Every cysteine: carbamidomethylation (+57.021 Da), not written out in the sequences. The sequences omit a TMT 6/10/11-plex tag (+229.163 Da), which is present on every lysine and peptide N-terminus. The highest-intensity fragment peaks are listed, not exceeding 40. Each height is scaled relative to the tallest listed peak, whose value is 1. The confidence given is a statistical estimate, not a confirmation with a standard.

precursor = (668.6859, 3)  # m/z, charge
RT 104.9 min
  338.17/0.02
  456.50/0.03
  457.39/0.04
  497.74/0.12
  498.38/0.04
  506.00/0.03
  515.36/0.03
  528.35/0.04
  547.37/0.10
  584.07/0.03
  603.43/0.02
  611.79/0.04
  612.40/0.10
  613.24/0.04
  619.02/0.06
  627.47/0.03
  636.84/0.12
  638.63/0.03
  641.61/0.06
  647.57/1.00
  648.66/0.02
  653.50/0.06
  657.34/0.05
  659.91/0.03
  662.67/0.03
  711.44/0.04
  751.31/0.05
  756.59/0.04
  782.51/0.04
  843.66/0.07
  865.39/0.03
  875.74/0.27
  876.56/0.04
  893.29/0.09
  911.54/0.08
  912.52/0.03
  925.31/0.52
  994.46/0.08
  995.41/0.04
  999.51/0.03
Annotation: 612.40 is y3 | 711.44 is y4 | 782.51 is y5 | 911.54 is y6 | 506.00 is y7 2+ | 627.47 is y9 2+ | 751.31 is b5 | 865.39 is b6 | 994.46 is b7 | 497.74 is b7 2+ | 547.37 is b8 2+ | 611.79 is b9 2+ | 647.57 is b10 2+ | 875.74 is b12 2+ | 925.31 is b13 2+ | 613.24 is y3 iso1 | 912.52 is y6 iso1 | 995.41 is b7 iso1
Proposed sequence: M[Oxidation]DSTANEVEAVKVH, 99%
PTMs: oxidation on M1; Explained intensity: 74%; Backbone bonds with an ion: 9 of 13; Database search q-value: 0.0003; Protein match: Protein disulfide-isomerase (P4hb, P04785); Protein positions: 427-440; Species: Rattus norvegicus; Measured neutral mass: 2003.036 Da; Order not shown by the fragments: M1-A5

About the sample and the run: Source organism: Rattus norvegicus. The sample: strain: Han Wistar (RjHan:WI); time: 12 weeks on diet; diet: CDAA and CSAA animals mixed in one TMT plex. Proteolysis: trypsin. The mass spectrometer used was Orbitrap Fusion Lumos, with CID as the fragmentation method. MS2 resolution: low (0.5 m/z tolerance).